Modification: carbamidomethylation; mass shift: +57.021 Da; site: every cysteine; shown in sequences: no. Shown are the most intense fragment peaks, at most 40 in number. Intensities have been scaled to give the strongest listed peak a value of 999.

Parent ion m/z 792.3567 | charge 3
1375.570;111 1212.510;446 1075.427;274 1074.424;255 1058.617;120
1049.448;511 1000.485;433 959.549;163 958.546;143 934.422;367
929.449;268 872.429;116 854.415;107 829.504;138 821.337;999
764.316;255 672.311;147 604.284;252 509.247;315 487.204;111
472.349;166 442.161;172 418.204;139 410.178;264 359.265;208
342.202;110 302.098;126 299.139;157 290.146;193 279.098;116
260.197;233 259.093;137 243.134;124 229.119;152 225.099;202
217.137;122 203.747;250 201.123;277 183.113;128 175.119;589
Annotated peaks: y(1) 175.119; SL-H2O internal 183.113; SL internal 201.123; b(2) 225.099; DL internal 229.119; YD internal 279.098; y(2) 290.146; b(4) 410.178; y(3) 418.204; YYD internal 442.161; b(5) 509.247; y(4) 604.284; b(6) 672.311; y(5) 764.316; y(6) 821.337; b(8)-H2O 854.415; b(8) 872.429; b(9) 929.449; y(7) 934.422; b(10) 1000.485; y(8) 1049.448; y(9) 1212.510; y(10) 1375.570
Shortlist:
#1 SHNAVYSLGAYYDLGCWQDR (0.99)
Modifications: only the fixed ones; Stretches of unproven order: S1-H2, N3-A4, S7-L8

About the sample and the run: The protein sample was treated with trypsin for digestion. Note that the instrument was Q Exactive.